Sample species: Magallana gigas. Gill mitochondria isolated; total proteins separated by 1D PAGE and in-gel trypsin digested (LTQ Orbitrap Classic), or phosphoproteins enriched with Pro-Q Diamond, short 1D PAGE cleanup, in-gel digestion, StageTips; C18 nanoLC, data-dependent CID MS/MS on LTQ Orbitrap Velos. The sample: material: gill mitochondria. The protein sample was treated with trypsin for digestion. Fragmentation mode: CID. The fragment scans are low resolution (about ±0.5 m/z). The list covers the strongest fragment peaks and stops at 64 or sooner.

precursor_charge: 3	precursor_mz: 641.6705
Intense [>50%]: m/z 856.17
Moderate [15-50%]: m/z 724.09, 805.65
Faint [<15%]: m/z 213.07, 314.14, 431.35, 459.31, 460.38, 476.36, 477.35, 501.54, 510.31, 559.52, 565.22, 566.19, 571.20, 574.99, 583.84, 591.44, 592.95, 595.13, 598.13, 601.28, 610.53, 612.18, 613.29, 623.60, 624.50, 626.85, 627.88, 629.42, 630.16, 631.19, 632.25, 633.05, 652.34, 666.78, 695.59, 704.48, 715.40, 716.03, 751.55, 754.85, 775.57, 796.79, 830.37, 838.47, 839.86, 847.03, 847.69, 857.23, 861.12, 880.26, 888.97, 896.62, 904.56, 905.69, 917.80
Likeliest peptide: LVTYGSNRQEALDVMVK [secure, 99%]
Mods: none; Calculated mass: 1921.9931 Da; Intensity explained: 67%; Bonds covered: 8 of 16
Fragment annotation:
* 856.17 = y15^2+
* 724.09 = y13^2+
* 805.65 = y14^2+
* 565.22 = y15-H2O^3+
* 571.20 = y15^3+
* 695.59 = y12^2+
* 574.99 = b10^2+
* 610.53 = b11^2+
* 905.69 = y16^2+
* 775.57 = y7
* 476.36 = y4
* 704.48 = y6
* 213.07 = b2